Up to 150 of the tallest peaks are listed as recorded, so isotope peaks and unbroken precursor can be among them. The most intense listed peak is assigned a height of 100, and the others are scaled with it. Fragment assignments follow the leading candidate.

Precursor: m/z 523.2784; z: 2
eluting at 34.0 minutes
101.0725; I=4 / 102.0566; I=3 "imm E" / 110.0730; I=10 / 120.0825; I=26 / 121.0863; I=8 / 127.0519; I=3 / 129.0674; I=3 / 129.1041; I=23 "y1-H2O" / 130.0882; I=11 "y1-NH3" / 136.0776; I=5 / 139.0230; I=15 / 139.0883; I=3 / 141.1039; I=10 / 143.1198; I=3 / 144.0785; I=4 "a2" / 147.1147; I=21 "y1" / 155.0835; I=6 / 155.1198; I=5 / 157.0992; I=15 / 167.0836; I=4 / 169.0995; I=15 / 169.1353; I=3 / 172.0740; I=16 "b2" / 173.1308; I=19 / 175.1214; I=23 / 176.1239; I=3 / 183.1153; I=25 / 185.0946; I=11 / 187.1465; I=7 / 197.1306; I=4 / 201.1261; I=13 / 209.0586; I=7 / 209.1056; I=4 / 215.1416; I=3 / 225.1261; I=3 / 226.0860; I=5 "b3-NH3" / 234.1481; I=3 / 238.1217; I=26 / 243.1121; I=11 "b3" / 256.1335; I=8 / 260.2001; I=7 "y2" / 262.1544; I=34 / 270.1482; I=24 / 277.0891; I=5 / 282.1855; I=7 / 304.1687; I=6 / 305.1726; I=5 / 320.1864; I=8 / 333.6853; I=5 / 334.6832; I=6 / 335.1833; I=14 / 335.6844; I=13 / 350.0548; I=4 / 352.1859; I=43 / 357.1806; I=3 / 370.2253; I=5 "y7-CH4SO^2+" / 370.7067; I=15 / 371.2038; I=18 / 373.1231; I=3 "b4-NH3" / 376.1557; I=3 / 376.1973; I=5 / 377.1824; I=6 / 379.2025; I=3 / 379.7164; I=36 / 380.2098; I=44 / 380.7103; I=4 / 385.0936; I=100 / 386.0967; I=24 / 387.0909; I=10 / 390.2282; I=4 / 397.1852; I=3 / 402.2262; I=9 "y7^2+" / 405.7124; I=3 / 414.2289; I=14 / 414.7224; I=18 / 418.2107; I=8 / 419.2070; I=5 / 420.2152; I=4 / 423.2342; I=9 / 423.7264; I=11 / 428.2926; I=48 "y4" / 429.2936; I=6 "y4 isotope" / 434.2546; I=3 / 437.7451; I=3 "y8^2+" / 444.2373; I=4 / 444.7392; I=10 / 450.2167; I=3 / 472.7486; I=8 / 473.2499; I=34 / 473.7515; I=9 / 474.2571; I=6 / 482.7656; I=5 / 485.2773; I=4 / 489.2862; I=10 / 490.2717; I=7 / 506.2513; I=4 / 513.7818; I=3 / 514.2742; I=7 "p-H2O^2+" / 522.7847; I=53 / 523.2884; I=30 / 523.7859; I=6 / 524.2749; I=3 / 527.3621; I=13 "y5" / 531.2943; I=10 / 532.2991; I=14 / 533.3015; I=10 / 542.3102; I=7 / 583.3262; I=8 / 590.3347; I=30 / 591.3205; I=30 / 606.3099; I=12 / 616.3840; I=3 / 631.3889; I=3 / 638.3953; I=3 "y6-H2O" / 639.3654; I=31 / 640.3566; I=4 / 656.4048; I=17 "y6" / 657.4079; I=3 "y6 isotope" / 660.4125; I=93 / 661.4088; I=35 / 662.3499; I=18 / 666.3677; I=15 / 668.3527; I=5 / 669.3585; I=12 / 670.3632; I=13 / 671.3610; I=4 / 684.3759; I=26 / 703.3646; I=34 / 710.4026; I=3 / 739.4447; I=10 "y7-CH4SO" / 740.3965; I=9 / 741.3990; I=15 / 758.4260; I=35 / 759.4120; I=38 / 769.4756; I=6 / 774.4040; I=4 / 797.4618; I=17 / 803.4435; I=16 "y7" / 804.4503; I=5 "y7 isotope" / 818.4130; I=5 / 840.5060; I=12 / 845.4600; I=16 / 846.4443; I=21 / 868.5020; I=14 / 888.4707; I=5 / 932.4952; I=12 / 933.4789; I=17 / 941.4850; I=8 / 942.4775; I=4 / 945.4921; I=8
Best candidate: NGAM[Oxidation]EVPAIK (strong, 90%)
PTMs: oxidation on M4
Elemental formula: C44H76N12O15S
Theoretical neutral mass: 1044.5274 Da
Explained intensity: 13%
Bonds covered: 7 of 9
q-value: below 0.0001
Source protein: Phosphoglucosamine mutase (glmM, A0A2R7ZWE5)
Species: Carnobacterium divergens
Residues whose order the peaks leave open: N1-G2, P7-A8
Apparently also in the isolation window: LSSPATLNSR, charge 2, m/z 523.29; its peaks: 175.12 y1, 201.13 b2, 262.15 y2, 376.20 y3, 489.29 y4, 590.33 y5, 758.43 y7, 845.46 y8, 932.50 y9

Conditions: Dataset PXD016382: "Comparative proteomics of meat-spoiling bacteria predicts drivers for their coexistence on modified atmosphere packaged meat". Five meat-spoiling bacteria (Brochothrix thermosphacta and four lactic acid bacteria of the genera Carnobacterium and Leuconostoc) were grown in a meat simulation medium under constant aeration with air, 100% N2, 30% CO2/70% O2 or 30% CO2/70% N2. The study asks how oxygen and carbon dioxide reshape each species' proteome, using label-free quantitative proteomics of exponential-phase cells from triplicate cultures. Cleaved with trypsin. Instrument: Q Exactive HF-X, HCD.